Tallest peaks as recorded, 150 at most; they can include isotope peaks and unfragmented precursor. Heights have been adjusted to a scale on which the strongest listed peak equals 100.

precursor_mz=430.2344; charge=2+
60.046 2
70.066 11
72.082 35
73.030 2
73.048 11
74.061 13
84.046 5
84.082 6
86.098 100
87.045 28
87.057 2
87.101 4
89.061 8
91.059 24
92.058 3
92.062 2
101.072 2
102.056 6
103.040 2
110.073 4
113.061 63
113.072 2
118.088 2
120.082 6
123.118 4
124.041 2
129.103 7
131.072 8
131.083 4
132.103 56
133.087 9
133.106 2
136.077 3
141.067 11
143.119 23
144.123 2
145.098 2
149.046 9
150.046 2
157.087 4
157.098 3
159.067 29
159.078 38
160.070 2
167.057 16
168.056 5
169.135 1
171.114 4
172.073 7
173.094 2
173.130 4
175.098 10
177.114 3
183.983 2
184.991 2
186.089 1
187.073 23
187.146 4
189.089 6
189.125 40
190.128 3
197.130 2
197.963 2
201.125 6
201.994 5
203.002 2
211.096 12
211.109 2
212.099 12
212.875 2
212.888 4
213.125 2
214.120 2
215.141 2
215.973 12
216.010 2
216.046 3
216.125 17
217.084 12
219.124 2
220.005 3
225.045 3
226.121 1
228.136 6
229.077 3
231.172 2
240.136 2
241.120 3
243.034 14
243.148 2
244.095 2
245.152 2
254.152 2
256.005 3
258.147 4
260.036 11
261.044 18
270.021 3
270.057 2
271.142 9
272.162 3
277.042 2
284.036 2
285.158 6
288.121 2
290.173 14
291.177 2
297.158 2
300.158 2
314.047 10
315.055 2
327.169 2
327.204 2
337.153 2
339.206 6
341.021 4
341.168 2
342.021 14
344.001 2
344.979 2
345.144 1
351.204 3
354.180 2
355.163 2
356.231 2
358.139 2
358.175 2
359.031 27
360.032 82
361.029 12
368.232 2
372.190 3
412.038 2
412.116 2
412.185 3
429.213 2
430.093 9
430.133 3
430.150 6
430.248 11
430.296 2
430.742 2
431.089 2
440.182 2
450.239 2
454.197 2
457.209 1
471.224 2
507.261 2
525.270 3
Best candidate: GEINGVTGL
Chance of being right: 0.98
Alternatives: nothing close
Modifications: none; Monoisotopic mass: 858.4447 Da; Precursor error: +11.1 ppm; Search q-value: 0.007; Organism: Homo sapiens
Interpreted peaks: 72.082: imm. V | 74.061: imm. T | 84.046: imm. E-H2O | 86.098: imm. L/I | 87.057: imm. N | 87.101: imm. L/I isotope | 102.056: imm. E | 132.103: y1 | 133.106: y1 isotope | 159.078: a2 | 171.114: y2-H2O | 187.073: b2 | 189.125: y2 | 190.128: y2 isotope | 240.136: int. GVT-H2O | 258.147: int. GVT | 271.142: int. NGV | 272.162: a3 | 285.158: int. ING | 290.173: y3 | 291.177: y3 isotope | 300.158: b3 | 372.190: int. NGVT | 454.197: b5-NH3 | 471.224: b5

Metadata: Material from Homo sapiens was analysed. Experimental condition: strain: HAP1; material: cultured cells; extract: HLA class I immunopeptides (W6/32 immunoprecipitation). Was there a digestion step? No, the peptides were measured without protease treatment. Mass spectrometer Q Exactive HF, fragmentation HCD.